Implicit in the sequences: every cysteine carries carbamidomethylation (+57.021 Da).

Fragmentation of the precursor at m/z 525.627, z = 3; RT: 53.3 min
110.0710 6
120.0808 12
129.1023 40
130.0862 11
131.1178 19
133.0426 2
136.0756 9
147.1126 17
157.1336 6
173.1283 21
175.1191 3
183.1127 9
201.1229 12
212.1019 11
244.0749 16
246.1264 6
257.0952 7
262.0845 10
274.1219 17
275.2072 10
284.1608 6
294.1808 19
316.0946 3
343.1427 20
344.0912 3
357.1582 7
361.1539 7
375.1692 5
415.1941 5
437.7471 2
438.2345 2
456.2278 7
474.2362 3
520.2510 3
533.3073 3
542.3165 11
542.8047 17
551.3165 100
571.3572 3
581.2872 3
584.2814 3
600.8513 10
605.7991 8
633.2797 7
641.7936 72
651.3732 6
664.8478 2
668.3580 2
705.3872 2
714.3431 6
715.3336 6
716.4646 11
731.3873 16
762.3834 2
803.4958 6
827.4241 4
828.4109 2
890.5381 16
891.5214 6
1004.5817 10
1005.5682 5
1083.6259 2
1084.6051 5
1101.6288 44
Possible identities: {"ICTVPNSSSQLIKK": 0.99}
Elemental formula: C67H119N19O22S; Share of listed intensity explained: 66%; Backbone bonds with an ion: 10 of 13; Protein match: Transcription initiation factor TFIID subunit 4B (TAF4B, Q92750); Residues: 159-172; Order taken from the database: S9-I12
Peak annotations:
ion	m/z
y1 +K	147.1126
y2 +K	275.2072
y6	716.4646
y7 +S	803.4958
y8 +S	890.5381
y9 +N	1004.5817
y10 +P	1101.6288
y10(2+)	551.3165
y11(2+) +V	600.8513
y12(2+) +T	651.3732
y13(2+) +C	731.3873
b2 +IC	274.1219
b3 +T	375.1692
b4 +V	474.2362
y1-H2O	129.1023
y1-NH3	130.0862
y10-H2O	1083.6259
y10-NH3	1084.6051
y10-H2O(2+)	542.3165
y10-NH3(2+)	542.8047
b3-H2O	357.1582
b4-H2O	456.2278
a2	246.1264
internal-TV-CO	173.1283
internal-TV-H2O	183.1127
internal-TV	201.1229
internal-PN	212.1019
internal-CT-H2O	244.0749
internal-CT	262.0845
internal-CTV-H2O	343.1427
internal-CTV	361.1539
immonium C(cam)	133.0426

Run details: The material is from Homo sapiens. Proteolysis: trypsin. Spectra were acquired by HCD fragmentation.